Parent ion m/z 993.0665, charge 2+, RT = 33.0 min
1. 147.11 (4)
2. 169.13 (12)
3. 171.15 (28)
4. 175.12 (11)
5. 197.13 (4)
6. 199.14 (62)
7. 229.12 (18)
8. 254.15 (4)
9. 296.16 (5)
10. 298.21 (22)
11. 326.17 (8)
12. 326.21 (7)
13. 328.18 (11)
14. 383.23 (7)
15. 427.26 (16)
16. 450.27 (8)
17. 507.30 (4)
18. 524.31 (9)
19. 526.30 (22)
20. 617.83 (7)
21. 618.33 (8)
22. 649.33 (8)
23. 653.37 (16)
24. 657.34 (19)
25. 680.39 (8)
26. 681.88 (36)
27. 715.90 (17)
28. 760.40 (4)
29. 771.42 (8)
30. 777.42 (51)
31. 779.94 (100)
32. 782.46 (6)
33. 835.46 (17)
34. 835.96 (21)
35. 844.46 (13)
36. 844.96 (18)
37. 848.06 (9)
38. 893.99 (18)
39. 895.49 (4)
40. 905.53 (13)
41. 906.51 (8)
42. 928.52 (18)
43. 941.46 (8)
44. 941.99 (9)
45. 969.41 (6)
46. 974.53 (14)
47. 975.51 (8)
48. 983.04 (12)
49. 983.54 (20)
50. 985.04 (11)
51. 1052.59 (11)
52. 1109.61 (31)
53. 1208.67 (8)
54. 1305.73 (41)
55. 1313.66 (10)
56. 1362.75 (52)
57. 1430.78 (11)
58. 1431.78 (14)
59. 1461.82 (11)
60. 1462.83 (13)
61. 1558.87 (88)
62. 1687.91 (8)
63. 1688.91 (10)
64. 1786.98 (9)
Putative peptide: VVVEPVGPVGFKPETFRK - 99%
Modified residues: none; Elemental formula: C94H149N23O24; Precursor error: +1.9 ppm; Explained intensity: 69%; Cleavages seen: 12 of 17; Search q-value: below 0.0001; Species: Homo sapiens; Residues whose order the peaks leave open: P13-R17
Fragment annotation: 147.11 y(1), 169.13 int. PV-CO, 171.15 a(2), 197.13 int. PV, 199.14 b(2), 229.12 int. VE, 254.15 int. PVG, 298.21 b(3), 326.17 int. VEP, 328.18 int. VVE, 427.26 b(4), 450.27 int. PVGPV, 507.30 int. PVGPVG, 524.31 b(5), 680.39 b(7), 681.88 y(12)^2+, 760.40 y(6)-NH3, 771.42 y(14)-NH3^2+, 777.42 y(6), 779.94 y(14)^2+, 835.46 y(15)-H2O^2+, 835.96 y(15)-NH3^2+, 844.46 y(15)^2+, 844.96 y(15)^2+ iso1, 893.99 y(16)^2+, 905.53 y(7), 1052.59 y(8), 1109.61 y(9), 1208.67 y(10), 1362.75 y(12), 1461.82 y(13), 1462.83 y(13) iso1, 1558.87 y(14), 1687.91 y(15), 1688.91 y(15) iso1, 1786.98 y(16)

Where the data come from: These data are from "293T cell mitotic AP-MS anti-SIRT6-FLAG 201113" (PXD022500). The analysed material came from Homo sapiens. Conditions of this sample: strain: HEK293T; material: cells; treatment: paclitaxel (mitotic arrest); time: mitosis; medium: DMEM with 10% fetal bovine serum; extract: anti-FLAG immunoprecipitation, in-gel digest. Digested with trypsin. The instrument in this experiment was Q Exactive HF; ions were fragmented by HCD.